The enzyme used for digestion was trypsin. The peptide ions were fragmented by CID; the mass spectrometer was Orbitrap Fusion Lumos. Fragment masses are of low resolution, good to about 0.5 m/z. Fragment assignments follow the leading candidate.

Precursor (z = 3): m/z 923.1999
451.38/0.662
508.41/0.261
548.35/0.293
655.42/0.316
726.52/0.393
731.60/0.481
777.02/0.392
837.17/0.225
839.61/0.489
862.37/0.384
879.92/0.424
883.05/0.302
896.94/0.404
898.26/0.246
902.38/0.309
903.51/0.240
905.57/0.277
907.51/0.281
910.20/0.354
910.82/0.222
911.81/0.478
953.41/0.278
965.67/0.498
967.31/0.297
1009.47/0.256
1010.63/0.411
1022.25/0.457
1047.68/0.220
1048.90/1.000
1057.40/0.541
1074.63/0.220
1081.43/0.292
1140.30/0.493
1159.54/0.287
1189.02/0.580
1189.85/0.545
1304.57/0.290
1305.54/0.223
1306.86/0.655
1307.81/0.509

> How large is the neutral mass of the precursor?
It comes to 2766.578 Da, via (m/z − 1.00728) × 3.

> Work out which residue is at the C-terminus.
K (lysine).

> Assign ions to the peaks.
y1 +K[TMTpro] (451.38), y2 +G (508.41), y3 +F (655.42), y4 +A (726.52), y5 +I (839.61), y7 +HA (1047.68), y11++ (731.60), y14++ +SPI (879.92), y15++ +F (953.41), y18++ +PYI (1140.30), y19++ +P (1189.02), b9 (1306.86), b17++ (1057.40), b19++ +FG (1159.54), b9 M+1 (1307.81)

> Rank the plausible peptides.
[TMTpro]-SPPYIFSPIPFLGHAIAFGK[TMTpro], 99%

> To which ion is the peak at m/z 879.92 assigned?
The annotation at m/z 879.92 is y14++, which stands for the last 14 residues (SPIPFLGHAIAFGK), charge 2+.

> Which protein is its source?
Lanosterol 14-alpha demethylase (CYP51A1, Q16850), residues 66 to 85.